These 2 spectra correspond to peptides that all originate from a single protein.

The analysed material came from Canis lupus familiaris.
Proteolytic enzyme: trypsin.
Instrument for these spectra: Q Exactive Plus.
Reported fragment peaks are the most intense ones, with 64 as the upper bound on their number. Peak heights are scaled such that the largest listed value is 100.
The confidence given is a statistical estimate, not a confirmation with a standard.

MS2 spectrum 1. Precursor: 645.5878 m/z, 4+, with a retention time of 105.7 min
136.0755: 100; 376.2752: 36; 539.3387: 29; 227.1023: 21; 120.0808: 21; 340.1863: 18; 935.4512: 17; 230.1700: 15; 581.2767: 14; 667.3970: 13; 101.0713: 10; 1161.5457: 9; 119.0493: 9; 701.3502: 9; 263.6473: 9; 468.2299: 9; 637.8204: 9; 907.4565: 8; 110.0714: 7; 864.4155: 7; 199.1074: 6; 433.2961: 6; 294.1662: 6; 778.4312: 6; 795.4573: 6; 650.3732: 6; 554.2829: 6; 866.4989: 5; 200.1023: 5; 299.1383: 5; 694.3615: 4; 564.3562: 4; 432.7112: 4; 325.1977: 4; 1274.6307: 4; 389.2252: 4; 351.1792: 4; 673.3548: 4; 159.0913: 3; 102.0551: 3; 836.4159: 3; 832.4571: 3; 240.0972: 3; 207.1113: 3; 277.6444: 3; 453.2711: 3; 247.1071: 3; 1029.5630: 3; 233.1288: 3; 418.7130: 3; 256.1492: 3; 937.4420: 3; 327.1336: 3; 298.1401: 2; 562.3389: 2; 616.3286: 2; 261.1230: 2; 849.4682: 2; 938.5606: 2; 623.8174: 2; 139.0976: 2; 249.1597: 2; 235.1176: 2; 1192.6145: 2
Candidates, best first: {"RHPYFYAPELLYYAQQYK[+229.1629]": 0.99}
Peaks accounted for:
imm. Q 101.0713
imm. E 102.0551
imm. H 110.0714
imm. F 120.0808
imm. Y 136.0755
internal PE-CO 199.1074
internal AQ 200.1023
internal PE 227.1023
intact tag 230.1700
internal PY-CO 233.1288
internal HP 235.1176
internal PY 261.1230
b4++ 277.6444
b2+ 294.1662
internal APE 298.1401
internal YY-CO 299.1383
internal YY 327.1336
internal PEL 340.1863
b5++ 351.1792
y1+ 376.2752
b6++ 432.7112
internal PELL 453.2711
b7++ 468.2299
y2+ 539.3387
b4+ 554.2829
b9++ 581.2767
b10++ 637.8204
y3-NH3+ 650.3732
y3+ 667.3970
a5+ 673.3548
b11++ 694.3615
b5+ 701.3502
y4-NH3+ 778.4312
y4+ 795.4573
a6+ 836.4159
y5-NH3+ 849.4682
b6+ 864.4155
y5+ 866.4989
a7+ 907.4565
b7+ 935.4512
y6+ 1029.5630
b9+ 1161.5457
y7+ 1192.6145
b10+ 1274.6307

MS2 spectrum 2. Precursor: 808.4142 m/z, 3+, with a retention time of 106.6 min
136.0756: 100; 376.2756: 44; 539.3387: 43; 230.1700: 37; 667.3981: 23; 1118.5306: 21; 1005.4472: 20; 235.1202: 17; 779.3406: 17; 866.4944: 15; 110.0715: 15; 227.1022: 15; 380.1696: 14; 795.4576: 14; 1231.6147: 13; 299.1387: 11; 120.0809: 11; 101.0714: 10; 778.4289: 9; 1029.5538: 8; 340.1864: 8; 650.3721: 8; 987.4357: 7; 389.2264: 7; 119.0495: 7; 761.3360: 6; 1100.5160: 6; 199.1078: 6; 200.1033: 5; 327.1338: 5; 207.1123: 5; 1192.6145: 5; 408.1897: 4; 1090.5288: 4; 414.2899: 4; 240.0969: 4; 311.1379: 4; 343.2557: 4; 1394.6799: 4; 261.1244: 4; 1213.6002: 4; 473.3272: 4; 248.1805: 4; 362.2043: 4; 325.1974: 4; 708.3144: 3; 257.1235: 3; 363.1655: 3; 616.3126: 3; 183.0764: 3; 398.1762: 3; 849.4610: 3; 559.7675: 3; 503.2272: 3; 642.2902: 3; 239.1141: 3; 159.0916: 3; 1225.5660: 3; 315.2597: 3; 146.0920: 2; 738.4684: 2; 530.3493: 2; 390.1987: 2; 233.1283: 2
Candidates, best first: {"HPYFYAPELLYYAQQYK[+229.1629]": 0.99}
Peaks accounted for:
imm. Q 101.0714
imm. H 110.0715
imm. F 120.0809
imm. Y 136.0756
internal PE-CO 199.1078
internal AQ 200.1033
internal PE 227.1022
intact tag 230.1700
internal PY-CO 233.1283
b2+ 235.1202
internal QQ 257.1235
internal PY 261.1244
internal YY-CO 299.1387
internal YF 311.1379
internal YY 327.1338
internal PEL 340.1864
internal YAQ 363.1655
y1+ 376.2756
b3-H2O+ 380.1696
internal PYF 408.1897
b8++ 503.2272
y2+ 539.3387
b9++ 559.7675
b10++ 616.3126
internal PYFYA 642.2902
y3-NH3+ 650.3721
y3+ 667.3981
b5+ 708.3144
b6-H2O+ 761.3360
y4-NH3+ 778.4289
y4+ 795.4576
y5-NH3+ 849.4610
y5+ 866.4944
b8-H2O+ 987.4357
b8+ 1005.4472
y6+ 1029.5538
a9+ 1090.5288
b9-H2O+ 1100.5160
b9+ 1118.5306
y7+ 1192.6145
b10-H2O+ 1213.6002
b10+ 1231.6147
b11+ 1394.6799

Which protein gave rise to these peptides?
Albumin (ALB, P49822).

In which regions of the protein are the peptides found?
RHPYFYAPELLYYAQQYK (169-186), HPYFYAPELLYYAQQYK (170-186).

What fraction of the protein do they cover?
In residues: 18 of 608, or 3%.